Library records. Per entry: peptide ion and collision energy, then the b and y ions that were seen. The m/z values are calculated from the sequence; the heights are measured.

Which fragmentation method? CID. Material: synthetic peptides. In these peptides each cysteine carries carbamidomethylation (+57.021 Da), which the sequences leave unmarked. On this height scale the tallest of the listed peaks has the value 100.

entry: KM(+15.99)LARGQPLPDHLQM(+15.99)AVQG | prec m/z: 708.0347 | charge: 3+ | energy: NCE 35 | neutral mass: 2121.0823
n;m/z;INTENSITY;ion
1;204.098;1;y2
2;276.138;1;b2
3;303.166;1;y3
4;337.194;1;b6^2
5;374.203;1;y4
6;389.222;1;b3
7;401.224;2;b7^2
8;449.750;1;b8^2
9;460.259;1;b4
10;506.292;8;b9^2
11;507.737;1;y9^2
12;521.239;2;y5
13;554.818;1;b10^2
14;556.264;1;y10^2
15;612.332;3;b11^2
16;616.360;1;b5
17;649.297;3;y6
18;673.381;1;b6
19;680.861;6;b12^2
20;725.361;1;y13^2
21;737.403;5;b13^2
22;753.872;1;y14^2
23;762.381;1;y7
24;801.433;7;b14^2
25;801.440;7;b7
26;867.441;1;y16^2
27;874.950;3;b15^2
28;898.493;1;b8
29;899.440;2;y8
30;910.469;15;b16^2
31;923.983;1;y17^2
32;960.003;100;b17^2
33;997.501;10;y18^2
34;1011.577;1;b9
35;1014.467;1;y9
36;1108.630;1;b10
37;1111.520;3;y10
38;1223.656;1;b11
39;1224.604;1;y11
40;1321.657;1;y12
41;1473.799;1;b13

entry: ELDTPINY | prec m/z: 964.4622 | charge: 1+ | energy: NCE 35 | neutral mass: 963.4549
n;m/z;INTENSITY;ion
1;296.124;6;y2
2;358.161;1;b3
3;409.208;3;y3
4;459.209;3;b4
5;506.261;100;y4
6;556.261;2;b5
7;607.309;11;y5
8;669.345;15;b6
9;722.336;5;y6
10;783.388;29;b7
11;835.420;1;y7

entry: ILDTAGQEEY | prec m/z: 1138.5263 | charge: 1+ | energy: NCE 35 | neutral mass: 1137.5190
n;m/z;INTENSITY;ion
1;342.202;1;b3
2;440.166;2;y3
3;443.250;2;b4
4;514.287;8;b5
5;568.225;7;y4
6;571.309;3;b6
7;625.246;11;y5
8;696.284;14;y6
9;699.367;30;b7
10;797.331;15;y7
11;828.410;52;b8
12;912.358;20;y8
13;957.452;100;b9
14;1025.442;2;y9